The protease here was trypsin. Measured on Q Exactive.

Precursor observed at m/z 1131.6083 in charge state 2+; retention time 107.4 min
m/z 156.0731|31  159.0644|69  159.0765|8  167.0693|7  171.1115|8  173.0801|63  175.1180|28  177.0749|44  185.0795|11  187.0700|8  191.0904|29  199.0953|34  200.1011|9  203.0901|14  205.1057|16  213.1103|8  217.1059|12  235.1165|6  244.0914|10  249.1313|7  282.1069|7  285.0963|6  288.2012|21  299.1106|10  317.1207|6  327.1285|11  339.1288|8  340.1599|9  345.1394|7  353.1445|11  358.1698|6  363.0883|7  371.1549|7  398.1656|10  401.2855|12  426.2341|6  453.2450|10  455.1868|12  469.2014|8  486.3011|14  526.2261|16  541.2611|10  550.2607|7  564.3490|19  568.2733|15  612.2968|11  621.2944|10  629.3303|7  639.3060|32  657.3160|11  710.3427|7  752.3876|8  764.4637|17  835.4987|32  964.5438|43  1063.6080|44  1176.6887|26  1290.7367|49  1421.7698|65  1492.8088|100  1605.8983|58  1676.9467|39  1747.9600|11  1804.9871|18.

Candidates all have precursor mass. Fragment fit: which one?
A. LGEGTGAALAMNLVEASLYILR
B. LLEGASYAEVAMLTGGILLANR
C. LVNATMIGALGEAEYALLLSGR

A

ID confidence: very strong, 99%
Annotated peaks: 159.0765 = internal-GT, 171.1115 = b2, 175.1180 = y1, 187.0700 = internal-GE, 200.1011 = internal-GAA, 244.0914 = internal-GEG, 288.2012 = y2, 345.1394 = internal-GEGT, 401.2855 = y3, 564.3490 = y4, 568.2733 = b7-H2O, 639.3060 = b8-H2O, 657.3160 = b8, 752.3876 = b9-H2O, 764.4637 = y6, 835.4987 = y7, 964.5438 = y8, 1063.6080 = y9, 1176.6887 = y10, 1290.7367 = y11, 1421.7698 = y12, 1492.8088 = y13, 1605.8983 = y14, 1676.9467 = y15, 1747.9600 = y16, 1804.9871 = y17